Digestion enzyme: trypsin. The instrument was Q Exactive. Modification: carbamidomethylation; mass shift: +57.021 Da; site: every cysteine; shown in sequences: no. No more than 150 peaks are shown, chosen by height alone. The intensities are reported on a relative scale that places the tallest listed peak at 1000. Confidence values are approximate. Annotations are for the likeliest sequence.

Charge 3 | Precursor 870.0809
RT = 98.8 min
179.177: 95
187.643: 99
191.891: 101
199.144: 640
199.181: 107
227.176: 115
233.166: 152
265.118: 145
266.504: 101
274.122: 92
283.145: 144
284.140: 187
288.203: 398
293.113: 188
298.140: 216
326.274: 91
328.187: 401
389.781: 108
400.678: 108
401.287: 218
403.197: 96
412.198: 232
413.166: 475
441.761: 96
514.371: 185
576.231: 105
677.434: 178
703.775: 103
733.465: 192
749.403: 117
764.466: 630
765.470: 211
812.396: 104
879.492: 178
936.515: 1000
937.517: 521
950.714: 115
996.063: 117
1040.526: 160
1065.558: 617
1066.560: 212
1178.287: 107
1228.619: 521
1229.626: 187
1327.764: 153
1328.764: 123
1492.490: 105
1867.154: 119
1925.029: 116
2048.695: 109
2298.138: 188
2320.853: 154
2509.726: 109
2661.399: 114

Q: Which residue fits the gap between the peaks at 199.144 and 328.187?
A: Between the peaks lies a gap of 129.043, matching glutamate (E), for which the residue mass is 129.043.

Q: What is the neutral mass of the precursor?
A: 2607.221 Da = 3 × (m/z − 1.00728).

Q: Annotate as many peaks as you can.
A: 288.20 is y2, 401.29 is y3, 514.37 is y4, 677.43 is y5, 764.47 is y6, 879.49 is y7, 936.52 is y8, 1065.56 is y9, 1228.62 is y10, 199.14 is b2, 328.19 is b3, 199.18 is int. II-CO, 227.18 is int. II, 265.12 is int. YE-CO, 284.14 is int. WP, 293.11 is int. YE, 298.14 is int. PAE, 413.17 is int. PAED, 576.23 is int. PAEDY, 765.47 is y6 iso1, 937.52 is y8 iso1, 1066.56 is y9 iso1, 1229.63 is y10 iso1

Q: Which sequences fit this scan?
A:
1) VVEWPAEDYGSFYEGDSYIILR (confidence 0.99)

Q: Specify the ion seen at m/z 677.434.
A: m/z 677.434 is labelled y5, which refers to the last 5 residues (YIILR), charge 1+.

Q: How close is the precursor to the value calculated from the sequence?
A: m/z calculated: 870.0796. Resulting error: +1.5 ppm.